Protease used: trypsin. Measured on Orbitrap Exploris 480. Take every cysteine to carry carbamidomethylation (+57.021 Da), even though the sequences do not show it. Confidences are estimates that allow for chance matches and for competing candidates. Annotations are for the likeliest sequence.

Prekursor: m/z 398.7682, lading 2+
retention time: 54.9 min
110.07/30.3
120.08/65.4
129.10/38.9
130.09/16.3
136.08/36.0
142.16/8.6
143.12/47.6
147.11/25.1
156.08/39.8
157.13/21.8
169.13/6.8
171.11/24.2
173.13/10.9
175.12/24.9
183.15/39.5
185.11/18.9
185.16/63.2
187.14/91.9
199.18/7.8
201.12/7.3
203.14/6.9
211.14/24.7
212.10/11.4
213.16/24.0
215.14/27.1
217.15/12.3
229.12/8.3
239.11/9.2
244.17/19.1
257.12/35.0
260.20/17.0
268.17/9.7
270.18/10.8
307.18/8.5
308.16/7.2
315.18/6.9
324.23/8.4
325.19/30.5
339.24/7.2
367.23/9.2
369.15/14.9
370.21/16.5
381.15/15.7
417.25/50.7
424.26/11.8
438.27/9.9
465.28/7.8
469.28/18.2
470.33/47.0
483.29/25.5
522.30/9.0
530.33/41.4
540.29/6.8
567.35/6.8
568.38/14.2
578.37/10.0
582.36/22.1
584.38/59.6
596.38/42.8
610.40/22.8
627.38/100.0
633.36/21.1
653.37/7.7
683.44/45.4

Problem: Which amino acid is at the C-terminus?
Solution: K, that is, lysine.

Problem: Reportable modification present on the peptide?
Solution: No, nothing to report.

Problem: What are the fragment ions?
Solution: a2 (185.16) | y5 (584.38) | y4 (470.33) | y6 (683.44) | y1-H2O (129.10) | int(NPL) (325.19) | y1 (147.11) | b2 (213.16) | y2 (260.20) | y1-NH3 (130.09) | b4 (424.26) | int(NPLI) (438.27) | int(PLI) (324.23) | y5-NH3 (567.35)

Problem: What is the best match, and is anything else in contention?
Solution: IVNPLIK (very strong)

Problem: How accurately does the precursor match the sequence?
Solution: The error is 0.0 ppm relative to the theoretical m/z of 398.7682.

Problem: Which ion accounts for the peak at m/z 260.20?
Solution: The ion y2 gives the peak at m/z 260.20; it corresponds to the last 2 residues (IK), charge 1+.

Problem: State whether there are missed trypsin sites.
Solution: There are none.